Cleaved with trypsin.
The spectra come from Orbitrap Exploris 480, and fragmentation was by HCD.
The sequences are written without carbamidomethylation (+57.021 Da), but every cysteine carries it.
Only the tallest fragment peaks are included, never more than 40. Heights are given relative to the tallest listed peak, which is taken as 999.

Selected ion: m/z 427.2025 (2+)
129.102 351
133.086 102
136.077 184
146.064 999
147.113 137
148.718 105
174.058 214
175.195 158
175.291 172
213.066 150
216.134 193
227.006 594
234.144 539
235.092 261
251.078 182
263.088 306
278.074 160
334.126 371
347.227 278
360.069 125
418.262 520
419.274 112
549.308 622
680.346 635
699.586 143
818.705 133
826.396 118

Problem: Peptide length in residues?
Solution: A total of 7 residues.

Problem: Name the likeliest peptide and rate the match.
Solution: [Acetyl]-MMMALSK, almost certain

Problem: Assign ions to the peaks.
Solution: y1 147.113; y2 234.144; y3 347.227; y4 418.262; y5 549.308; y6 680.346; b1 174.058; y1-H2O 129.102; y2-H2O 216.134; a1 146.064; MM-CO internal 235.092; MM internal 263.088; MMA internal 334.126

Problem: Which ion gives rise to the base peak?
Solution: What appears at m/z 146.064 is a1, namely the first residue (M), charge 1+, minus CO.

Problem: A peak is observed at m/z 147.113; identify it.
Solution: Peak at m/z 147.113, assigned y1: the last residue (K), charge 1+.

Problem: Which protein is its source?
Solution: SWI/SNF-related matrix-associated actin-dependent regulator of chromatin subfamily B member 1 (SMARCB1, Q12824), residues 2 to 8.

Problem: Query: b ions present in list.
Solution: b1.